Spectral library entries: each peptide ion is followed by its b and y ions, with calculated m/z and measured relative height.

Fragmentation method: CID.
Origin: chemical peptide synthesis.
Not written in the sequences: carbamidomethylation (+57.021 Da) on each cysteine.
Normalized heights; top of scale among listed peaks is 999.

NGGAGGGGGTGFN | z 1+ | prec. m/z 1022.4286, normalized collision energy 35
438.198 50 (y4), 495.220 75 (y5), 528.216 50 (b8), 552.241 200 (y6), 585.238 25 (b9), 609.263 275 (y7), 666.284 375 (y8), 686.285 200 (b10), 723.306 999 (y9), 743.307 100 (b11)
794.343 325 (y10), 851.364 649 (y11), 890.375 999 (b12), 908.386 799 (y12)

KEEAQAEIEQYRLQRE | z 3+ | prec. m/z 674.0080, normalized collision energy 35
258.145 10 (b2), 351.206 20 (y5^2), 432.220 20 (y3), 458.225 10 (b4), 496.767 60 (y7^2), 545.304 20 (y4), 561.289 30 (y8^2), 617.831 170 (y9^2), 657.320 20 (b6), 682.352 50 (y10^2)
717.870 250 (y11^2), 781.900 170 (y12^2), 786.363 30 (b7), 817.418 400 (y13^2), 881.940 779 (y14^2), 946.461 999 (y15^2), 1028.490 20 (b9)

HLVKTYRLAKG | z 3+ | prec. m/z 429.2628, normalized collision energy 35
204.134 40 (y2), 251.150 440 (b2), 275.171 10 (y3), 290.184 40 (b5^2), 350.219 80 (b3), 354.214 10 (y6^2), 371.716 20 (b6^2), 388.255 20 (y4), 404.737 529 (y7^2), 449.767 40 (b7^2)
468.785 120 (y8^2), 478.314 60 (b4), 506.309 80 (b8^2), 518.319 999 (y9^2), 541.827 210 (b9^2), 544.357 30 (y5), 574.861 400 (y10^2), 579.361 20 (b5), 605.875 80 (b10^2), 707.420 70 (y6)
808.468 160 (y7), 936.562 20 (y8)